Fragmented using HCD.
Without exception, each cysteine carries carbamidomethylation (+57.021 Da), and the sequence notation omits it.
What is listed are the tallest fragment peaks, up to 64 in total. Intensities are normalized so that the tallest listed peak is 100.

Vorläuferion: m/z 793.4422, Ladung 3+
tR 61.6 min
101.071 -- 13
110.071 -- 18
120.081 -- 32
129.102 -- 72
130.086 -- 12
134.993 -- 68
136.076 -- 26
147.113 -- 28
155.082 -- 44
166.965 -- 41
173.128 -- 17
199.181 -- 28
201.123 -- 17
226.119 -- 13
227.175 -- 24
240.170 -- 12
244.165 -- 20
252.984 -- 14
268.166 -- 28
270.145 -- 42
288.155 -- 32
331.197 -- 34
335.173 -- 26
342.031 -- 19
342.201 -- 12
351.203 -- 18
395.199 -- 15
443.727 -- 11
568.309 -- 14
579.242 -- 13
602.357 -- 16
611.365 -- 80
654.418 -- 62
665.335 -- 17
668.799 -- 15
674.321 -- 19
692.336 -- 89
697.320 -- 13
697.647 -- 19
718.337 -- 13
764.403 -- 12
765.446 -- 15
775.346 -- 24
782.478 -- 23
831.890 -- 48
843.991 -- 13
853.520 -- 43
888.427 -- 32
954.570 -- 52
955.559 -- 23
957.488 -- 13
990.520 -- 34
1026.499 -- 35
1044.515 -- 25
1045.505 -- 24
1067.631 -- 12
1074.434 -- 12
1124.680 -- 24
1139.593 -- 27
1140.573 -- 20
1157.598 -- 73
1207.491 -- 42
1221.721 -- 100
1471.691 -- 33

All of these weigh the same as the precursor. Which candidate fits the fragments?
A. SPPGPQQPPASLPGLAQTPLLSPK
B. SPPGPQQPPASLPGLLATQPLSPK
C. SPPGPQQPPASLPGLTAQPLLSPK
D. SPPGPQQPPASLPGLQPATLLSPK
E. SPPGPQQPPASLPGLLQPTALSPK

Answer: C

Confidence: 99%
Ion assignments:
y12+	1221.72
b7+	692.34
y12++	611.37
b12+	1157.60
y1-H2O+	129.10
y6+	654.42
y9+	954.57
int(PG)	155.08
y8+	853.52
b11-H2O+	1026.50
y3+	331.20
y1+	147.11
int(LPG)	268.17
int(LL-CO)	199.18
b12-H2O+	1139.59
b11+	1044.52
int(LL)	227.18
y11+	1124.68
y7+	782.48
b12-NH3+	1140.57
y2+	244.17
b7-H2O+	674.32
int(SL-CO)	173.13
int(SL)	201.12
y12-H2O++	602.36
y7-NH3+	765.45
int(PGLTAQ)	568.31
b10+	957.49
y17++	843.99
imm(Q)	101.07
int(PQ)	226.12
y10+	1067.63
y1-NH3+	130.09